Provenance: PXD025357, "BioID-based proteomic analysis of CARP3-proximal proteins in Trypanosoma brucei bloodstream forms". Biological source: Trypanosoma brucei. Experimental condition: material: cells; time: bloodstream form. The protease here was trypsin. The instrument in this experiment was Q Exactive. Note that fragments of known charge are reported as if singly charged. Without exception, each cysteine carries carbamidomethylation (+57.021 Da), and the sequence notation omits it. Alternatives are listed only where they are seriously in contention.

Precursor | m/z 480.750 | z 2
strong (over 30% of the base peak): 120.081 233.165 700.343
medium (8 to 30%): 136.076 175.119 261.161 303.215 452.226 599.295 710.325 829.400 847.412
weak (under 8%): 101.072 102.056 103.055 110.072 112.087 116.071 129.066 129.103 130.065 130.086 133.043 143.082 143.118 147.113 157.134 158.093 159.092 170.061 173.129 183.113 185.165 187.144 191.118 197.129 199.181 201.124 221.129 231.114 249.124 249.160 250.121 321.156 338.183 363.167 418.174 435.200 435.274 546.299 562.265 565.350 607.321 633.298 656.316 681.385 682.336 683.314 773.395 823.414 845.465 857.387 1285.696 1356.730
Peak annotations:
- 175.119: y1 +R
- 338.183: y2 +Y
- 452.226: y3 +N
- 599.295: y4 +F
- 700.343: y5 +T
- 847.412: y6 +F
- 261.161: b2 +LF
- 158.093: y1-17
- 321.156: y2-17
- 435.200: y3-17
- 682.336: y5-18
- 683.314: y5-17
- 829.400: y6-18
- 233.165: a2
- 221.129: FT-28 internal
- 231.114: FT-18 internal
- 249.124: FT internal
- 363.167: TFN internal
- 112.087: imm(R-17)
- 120.081: imm(F)
- 136.076: imm(Y)
Interpretation: LFTFNYR, probability 99%
Modified residues: none; Theoretical neutral mass: 959.4865 Da; Share of listed intensity explained: 75%; Cleavages seen: 6 of 6; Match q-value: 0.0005; Precursor neutral mass: 959.485 Da; Residues the ladder does not order: none